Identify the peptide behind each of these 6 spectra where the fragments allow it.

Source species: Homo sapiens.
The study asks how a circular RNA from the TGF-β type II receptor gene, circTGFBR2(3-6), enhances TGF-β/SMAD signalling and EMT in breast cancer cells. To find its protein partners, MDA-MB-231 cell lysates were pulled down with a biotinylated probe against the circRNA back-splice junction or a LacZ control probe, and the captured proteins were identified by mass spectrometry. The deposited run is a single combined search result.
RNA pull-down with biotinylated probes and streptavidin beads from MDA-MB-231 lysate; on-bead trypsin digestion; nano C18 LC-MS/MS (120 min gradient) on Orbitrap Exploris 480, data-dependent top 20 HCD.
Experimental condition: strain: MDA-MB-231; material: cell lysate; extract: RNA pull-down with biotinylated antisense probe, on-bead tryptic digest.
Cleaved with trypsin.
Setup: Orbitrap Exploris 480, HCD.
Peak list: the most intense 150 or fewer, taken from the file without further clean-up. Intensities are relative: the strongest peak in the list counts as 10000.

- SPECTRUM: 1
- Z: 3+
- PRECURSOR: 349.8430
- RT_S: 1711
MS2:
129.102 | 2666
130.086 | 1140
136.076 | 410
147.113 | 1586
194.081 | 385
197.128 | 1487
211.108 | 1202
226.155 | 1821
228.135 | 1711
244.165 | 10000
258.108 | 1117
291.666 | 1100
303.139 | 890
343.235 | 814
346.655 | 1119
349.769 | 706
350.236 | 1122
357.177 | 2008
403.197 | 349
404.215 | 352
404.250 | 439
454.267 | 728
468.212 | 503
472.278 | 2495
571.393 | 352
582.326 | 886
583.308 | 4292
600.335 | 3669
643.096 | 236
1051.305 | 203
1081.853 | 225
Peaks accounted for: y1 (147.113), y4 (468.212), y5^2 (303.139), y6^2 (346.655), y7^2 (403.197), y1-H2O (129.102), y1-NH3 (130.086), y4-CH4SO (404.215)
Shortlist: {"ELLSHSSM[Oxidation]K": "90%"}
Mods: oxidation on M8; Molecular formula: C43H74N12O16S; Error: +0.5 ppm; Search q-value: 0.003; From protein: NFX1-type zinc finger-containing protein 1 (ZNFX1, Q9P2E3); Measured neutral mass: 1046.507 Da

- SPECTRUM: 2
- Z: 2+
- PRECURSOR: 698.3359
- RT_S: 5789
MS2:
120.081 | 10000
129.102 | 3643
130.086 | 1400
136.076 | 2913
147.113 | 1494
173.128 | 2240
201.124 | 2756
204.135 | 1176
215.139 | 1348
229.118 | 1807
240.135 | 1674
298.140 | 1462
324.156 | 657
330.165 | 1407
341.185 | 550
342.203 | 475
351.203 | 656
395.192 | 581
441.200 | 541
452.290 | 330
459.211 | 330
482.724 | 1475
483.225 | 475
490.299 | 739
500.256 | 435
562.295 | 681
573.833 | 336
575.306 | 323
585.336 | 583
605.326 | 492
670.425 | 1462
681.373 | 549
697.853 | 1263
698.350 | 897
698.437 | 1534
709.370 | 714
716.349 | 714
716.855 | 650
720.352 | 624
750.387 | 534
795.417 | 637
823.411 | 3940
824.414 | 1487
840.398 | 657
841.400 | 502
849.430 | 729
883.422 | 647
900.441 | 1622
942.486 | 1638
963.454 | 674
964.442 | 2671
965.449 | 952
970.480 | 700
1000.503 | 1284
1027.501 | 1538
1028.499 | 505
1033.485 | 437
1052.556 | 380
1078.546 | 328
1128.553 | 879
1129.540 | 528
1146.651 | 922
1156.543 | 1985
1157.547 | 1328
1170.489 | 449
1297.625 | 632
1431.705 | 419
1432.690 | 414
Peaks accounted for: no assignments
Shortlist: no reliable match
Measured neutral mass: 1394.657 Da

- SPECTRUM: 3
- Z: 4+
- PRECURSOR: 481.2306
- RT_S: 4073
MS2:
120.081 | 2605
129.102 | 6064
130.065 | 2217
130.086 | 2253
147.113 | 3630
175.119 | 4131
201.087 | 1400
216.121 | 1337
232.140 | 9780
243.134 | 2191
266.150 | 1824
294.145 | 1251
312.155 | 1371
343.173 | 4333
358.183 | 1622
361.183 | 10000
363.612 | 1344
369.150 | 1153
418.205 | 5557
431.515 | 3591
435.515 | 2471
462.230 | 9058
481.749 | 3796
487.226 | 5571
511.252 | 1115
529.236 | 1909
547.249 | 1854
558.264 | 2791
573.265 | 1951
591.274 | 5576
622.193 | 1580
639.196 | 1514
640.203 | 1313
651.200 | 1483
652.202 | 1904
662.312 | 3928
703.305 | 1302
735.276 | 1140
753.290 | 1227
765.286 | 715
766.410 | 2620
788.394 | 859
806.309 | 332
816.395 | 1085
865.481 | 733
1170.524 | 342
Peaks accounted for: no assignments
Shortlist: no peptide assigned
Measured neutral mass: 1920.893 Da

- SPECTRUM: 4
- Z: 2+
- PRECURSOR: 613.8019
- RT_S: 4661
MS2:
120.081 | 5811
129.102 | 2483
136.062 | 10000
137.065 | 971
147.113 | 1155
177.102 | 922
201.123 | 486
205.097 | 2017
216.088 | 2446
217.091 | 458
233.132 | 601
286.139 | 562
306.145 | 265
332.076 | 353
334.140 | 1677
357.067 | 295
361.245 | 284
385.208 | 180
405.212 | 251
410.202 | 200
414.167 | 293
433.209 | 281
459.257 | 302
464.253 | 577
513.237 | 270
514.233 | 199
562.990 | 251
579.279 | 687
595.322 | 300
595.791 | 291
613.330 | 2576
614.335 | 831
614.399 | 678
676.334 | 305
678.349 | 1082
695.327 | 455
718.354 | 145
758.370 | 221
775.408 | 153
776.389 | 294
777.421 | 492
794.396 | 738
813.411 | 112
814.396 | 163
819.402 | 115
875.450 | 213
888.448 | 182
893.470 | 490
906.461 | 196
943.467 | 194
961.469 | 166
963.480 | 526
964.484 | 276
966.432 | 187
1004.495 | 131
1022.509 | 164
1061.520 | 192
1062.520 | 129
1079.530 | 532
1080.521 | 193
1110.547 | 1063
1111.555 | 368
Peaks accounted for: y1 (147.113), y8 (777.421), y10 (1022.509), y11 (1079.530), b2 (205.097), y1-H2O (129.102), y10-H2O (1004.495), y11-H2O (1061.520), a2 (177.102), imm. F (120.081), y11-H2O isotope (1062.520)
Shortlist: {"FGMNFGGGPSKK": "75%"}
Measured neutral mass: 1225.589 Da

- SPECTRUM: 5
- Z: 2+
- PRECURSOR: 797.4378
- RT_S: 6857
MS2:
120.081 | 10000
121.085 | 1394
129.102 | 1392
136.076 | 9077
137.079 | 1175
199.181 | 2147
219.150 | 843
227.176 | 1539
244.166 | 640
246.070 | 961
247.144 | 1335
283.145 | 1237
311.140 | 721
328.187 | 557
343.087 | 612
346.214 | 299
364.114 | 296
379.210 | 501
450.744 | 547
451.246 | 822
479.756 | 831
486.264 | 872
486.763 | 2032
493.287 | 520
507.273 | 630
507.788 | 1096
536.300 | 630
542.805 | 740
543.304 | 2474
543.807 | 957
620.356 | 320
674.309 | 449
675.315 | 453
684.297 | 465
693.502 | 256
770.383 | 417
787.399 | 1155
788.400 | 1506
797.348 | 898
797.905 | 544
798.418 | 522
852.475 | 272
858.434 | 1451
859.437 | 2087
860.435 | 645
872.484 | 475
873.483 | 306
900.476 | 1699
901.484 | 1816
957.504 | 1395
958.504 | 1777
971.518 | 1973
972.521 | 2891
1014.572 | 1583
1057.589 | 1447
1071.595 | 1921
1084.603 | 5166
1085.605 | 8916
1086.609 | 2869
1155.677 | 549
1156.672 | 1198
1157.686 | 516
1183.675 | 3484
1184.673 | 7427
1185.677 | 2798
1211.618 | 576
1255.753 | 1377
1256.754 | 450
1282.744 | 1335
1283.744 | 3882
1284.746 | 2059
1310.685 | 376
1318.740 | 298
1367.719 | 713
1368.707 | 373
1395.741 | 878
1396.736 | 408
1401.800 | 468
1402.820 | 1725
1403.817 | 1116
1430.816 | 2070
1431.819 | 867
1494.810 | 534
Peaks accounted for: no assignments
Shortlist: not identified
Measured neutral mass: 1592.861 Da

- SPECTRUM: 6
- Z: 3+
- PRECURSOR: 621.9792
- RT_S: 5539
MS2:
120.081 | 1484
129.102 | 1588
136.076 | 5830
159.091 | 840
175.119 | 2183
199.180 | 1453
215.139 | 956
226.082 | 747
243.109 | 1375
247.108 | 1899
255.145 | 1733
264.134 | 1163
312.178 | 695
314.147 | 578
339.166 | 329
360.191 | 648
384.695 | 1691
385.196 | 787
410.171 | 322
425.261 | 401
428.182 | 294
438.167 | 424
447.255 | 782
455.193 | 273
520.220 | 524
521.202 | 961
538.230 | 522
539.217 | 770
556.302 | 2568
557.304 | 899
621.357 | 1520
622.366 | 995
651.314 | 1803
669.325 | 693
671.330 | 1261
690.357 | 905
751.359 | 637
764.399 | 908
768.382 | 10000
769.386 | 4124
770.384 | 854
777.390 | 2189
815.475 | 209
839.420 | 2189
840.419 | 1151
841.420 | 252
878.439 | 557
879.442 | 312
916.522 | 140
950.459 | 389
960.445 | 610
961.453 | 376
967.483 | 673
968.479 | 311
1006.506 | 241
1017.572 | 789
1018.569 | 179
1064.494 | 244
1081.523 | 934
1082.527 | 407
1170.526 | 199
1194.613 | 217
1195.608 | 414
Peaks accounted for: no assignments
Shortlist: no peptide assigned
Measured neutral mass: 1862.916 Da